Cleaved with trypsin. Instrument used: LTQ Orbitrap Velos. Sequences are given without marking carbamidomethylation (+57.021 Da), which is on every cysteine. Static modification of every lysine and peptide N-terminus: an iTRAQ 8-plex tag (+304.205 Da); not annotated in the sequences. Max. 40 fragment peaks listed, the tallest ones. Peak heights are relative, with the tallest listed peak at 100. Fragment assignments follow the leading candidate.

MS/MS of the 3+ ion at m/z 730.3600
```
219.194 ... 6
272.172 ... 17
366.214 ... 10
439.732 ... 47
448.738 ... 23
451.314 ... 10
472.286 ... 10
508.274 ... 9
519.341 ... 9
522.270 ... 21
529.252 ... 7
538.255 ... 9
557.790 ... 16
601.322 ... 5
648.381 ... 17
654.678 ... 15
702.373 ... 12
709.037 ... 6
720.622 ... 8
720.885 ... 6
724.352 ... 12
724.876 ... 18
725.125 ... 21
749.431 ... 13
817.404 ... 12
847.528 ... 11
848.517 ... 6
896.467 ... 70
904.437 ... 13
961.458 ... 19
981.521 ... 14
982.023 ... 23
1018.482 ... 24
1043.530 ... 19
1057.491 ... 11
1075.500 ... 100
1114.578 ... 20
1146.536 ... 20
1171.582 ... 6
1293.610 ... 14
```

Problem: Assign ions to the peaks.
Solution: [(272.172, "y2"), (472.286, "y4"), (519.341, "b2"), (529.252, "y11-H2O^2"), (538.255, "y11^2"), (601.322, "y5"), (648.381, "b3"), (702.373, "y6"), (724.352, "precursor-H2O^3"), (749.431, "b4"), (817.404, "y7"), (896.467, "b5"), (904.437, "y8"), (961.458, "y9"), (1018.482, "y10"), (1043.530, "b6"), (1057.491, "y11-H2O"), (1075.500, "y11"), (1114.578, "b7"), (1146.536, "y12"), (1171.582, "b8"), (1293.610, "y13")]

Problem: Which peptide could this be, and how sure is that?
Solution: TIETM[Oxidation]FAGGGSDTESLPR (prob. 99%)